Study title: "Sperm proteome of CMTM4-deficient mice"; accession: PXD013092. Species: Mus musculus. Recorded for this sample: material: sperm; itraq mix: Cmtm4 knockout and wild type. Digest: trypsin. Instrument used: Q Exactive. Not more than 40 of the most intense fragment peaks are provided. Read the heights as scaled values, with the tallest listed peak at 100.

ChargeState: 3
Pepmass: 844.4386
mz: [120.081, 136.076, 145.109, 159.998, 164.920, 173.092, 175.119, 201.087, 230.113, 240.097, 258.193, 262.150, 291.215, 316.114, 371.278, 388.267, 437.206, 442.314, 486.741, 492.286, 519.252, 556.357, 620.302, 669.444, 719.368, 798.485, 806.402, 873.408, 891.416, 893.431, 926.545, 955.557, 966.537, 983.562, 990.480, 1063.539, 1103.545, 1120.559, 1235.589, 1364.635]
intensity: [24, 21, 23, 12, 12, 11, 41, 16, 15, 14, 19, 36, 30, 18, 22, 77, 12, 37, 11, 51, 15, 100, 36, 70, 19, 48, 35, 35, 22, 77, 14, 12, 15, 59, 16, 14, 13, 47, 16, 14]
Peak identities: y1+ at 175.119, y2+ at 262.150, y4+ at 519.252, y5+ at 620.302, y6+ at 719.368, y7+ at 806.402, y8+ at 893.431, y10+ at 1063.539, y11+ at 1120.559, y12+ at 1235.589, y13+ at 1364.635, b1+ at 258.193, b2+ at 371.278, b3+ at 442.314, b4+ at 556.357, b5+ at 669.444, b6+ at 798.485, b7+ at 926.545, b8+ at 983.562, y11-NH3+ at 1103.545, b8-NH3+ at 966.537, internal AE-CO at 173.092, internal AE at 201.087, internal TQ at 230.113, internal AED at 316.114, whole tag at 145.109
Peptide: [+144.1021]-ILANLEQGLAEDGGLSSVTQESR
Posterior probability: 99%
Monoisotopic mass: 2530.2997 Da; Error: -2.2 ppm; Bonds covered: 19 of 22; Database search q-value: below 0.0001; Protein: Trafficking protein particle complex subunit 12 (Trappc12, Q8K2L8); Order taken from the database: L9-A10, G14-L15, Q20-E21